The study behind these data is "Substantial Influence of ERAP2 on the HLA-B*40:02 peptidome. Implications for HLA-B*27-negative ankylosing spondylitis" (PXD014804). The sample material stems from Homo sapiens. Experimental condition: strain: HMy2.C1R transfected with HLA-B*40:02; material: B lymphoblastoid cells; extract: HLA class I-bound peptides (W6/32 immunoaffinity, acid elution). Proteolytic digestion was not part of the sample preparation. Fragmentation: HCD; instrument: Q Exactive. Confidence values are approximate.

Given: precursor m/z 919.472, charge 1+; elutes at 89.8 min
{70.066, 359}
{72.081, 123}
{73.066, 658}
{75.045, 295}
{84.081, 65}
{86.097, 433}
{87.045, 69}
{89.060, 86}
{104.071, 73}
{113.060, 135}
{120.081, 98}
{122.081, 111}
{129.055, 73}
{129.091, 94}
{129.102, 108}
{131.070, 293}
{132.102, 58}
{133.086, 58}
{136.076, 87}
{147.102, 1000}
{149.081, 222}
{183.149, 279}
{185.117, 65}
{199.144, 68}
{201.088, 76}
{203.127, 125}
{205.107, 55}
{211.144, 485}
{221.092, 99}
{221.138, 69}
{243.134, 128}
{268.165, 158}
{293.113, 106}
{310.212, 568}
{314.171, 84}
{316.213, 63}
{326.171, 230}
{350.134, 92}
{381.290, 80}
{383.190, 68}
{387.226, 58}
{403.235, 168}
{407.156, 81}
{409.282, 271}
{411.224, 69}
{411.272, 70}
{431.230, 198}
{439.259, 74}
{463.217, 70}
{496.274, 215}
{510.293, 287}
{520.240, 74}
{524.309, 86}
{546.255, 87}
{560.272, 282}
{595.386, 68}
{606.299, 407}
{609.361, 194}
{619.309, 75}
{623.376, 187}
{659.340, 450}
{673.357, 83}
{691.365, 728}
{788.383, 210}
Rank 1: LDPLGYEI
Match confidence: fairly confident
Molecular formula: C43H66N8O14; Calculated monoisotopic mass: 918.4698 Da; Intensity explained: 33%; Bond coverage: 6 of 7; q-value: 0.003; From protein: Nuclear pore complex protein Nup107 (NUP107, P57740); Protein's organism: Homo sapiens; Measured neutral mass: 918.465 Da
Annotation: 70.066 Imm-P, 86.097 Imm-L/I, 132.102 y1, 136.076 Imm-Y, 243.134 y2-H2O, 268.165 int PLG, 326.171 b3, 350.134 int GYE, 383.190 int DPLG, 431.230 int PLGY, 439.259 b4, 463.217 y4-H2O, 496.274 b5, 560.272 int PLGYE, 659.340 b6, 673.357 y6-H2O, 691.365 y6, 788.383 b7